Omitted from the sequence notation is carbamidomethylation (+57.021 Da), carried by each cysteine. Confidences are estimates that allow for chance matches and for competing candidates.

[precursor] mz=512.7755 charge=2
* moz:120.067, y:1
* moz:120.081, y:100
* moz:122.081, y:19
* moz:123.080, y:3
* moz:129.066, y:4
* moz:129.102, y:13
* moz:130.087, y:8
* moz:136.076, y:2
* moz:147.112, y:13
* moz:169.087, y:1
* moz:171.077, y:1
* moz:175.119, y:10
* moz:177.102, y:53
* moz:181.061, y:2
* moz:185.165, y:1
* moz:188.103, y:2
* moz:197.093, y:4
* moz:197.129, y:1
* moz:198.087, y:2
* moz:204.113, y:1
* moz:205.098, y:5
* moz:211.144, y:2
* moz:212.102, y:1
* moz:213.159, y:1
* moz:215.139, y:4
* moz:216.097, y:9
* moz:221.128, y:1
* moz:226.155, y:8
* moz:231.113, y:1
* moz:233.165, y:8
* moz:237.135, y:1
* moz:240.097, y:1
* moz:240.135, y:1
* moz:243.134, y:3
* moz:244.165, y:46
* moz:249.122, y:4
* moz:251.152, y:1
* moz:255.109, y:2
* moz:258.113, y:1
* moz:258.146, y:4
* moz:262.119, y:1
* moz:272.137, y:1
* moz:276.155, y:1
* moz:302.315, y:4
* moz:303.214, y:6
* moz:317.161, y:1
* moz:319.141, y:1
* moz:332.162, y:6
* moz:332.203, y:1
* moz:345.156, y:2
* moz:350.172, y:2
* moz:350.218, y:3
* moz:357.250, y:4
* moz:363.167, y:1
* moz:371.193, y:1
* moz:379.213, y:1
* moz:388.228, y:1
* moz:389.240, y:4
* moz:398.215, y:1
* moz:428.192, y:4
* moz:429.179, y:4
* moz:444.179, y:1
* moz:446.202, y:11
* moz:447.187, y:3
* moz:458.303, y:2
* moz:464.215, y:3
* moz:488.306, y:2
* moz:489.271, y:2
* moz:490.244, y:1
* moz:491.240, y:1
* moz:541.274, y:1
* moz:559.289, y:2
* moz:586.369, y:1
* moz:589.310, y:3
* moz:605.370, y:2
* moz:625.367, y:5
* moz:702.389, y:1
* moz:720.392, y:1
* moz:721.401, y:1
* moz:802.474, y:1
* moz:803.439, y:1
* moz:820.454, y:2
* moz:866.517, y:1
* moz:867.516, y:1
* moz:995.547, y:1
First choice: GFNTFTIPK (prob. 99%)
PTMs: none
Formula: C49H73N11O13
Intensity explained: 67%
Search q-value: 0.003
Order not shown by the fragments: G1-F2
Labelled peaks:
  147.112 y(1)
  244.165 y(2)
  357.250 y(3)
  458.303 y(4)
  605.370 y(5)
  820.454 y(7)
  205.098 b(2)
  319.141 b(3)
  129.102 y(1)-18
  130.087 y(1)-17
  226.155 y(2)-18
  803.439 y(7)-17
  177.102 a(2)
  188.103 internal NT-28
  197.129 internal TI-18
  198.087 internal NT-18
  211.144 internal IP
  215.139 internal TI
  216.097 internal NT
  221.128 internal TF-28
  231.113 internal TF-18
  249.122 internal TF
  262.119 internal FN
  332.162 internal TFT-18
  345.156 internal FNT-18
  350.172 internal TFT
  363.167 internal FNT
  464.215 internal NTFT
  120.081 immonium F

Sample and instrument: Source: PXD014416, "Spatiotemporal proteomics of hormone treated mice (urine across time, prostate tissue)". The material is from Mus musculus. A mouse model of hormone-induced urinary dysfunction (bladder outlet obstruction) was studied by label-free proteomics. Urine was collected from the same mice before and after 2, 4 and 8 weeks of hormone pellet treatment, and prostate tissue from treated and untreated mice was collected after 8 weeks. Protein cleavage by trypsin. Data were collected with HCD fragmentation on Q Exactive.